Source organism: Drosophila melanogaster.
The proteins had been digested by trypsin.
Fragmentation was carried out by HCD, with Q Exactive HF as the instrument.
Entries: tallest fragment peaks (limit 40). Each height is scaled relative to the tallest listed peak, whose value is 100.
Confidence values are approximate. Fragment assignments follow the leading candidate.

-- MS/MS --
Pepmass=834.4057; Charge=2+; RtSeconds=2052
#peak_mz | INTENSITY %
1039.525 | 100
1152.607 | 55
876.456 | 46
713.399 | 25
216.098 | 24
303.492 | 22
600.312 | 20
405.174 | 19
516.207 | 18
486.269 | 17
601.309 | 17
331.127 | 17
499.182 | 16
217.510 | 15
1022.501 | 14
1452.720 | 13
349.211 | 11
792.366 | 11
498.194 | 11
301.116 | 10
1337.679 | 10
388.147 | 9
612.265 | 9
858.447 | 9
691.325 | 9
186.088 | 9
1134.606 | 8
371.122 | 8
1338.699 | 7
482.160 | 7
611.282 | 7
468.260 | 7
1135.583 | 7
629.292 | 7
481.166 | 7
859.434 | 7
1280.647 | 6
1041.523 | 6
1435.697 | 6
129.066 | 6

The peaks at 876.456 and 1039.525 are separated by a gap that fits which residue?
With a residue mass of 163.063, tyrosine (Y) matches the gap of 163.069.

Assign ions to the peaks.
y3+: 349.21
y4+: 486.27
y5+: 600.31
y6+: 713.40
y7+: 876.46
y8+: 1039.53
y9+: 1152.61
y11+: 1337.68
y12+: 1452.72
b2+: 216.10
b3+: 331.13
b4+: 388.15
b5+: 516.21
b6+: 629.29
b7+: 792.37
y4-H2O+: 468.26
y7-H2O+: 858.45
y7-NH3+: 859.43
y8-NH3+: 1022.50
y9-H2O+: 1134.61
y9-NH3+: 1135.58
y12-NH3+: 1435.70
b4-NH3+: 371.12
b5-H2O+: 498.19
b5-NH3+: 499.18
b6-H2O+: 611.28
b6-NH3+: 612.27
int(GQ): 186.09
int(DGQ): 301.12

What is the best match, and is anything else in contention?
TNDGQIYYLNHTTK
Estimated confidence: 0.99
Competing matches: none

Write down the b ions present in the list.
b2, b3, b4, b5, b6 and b7.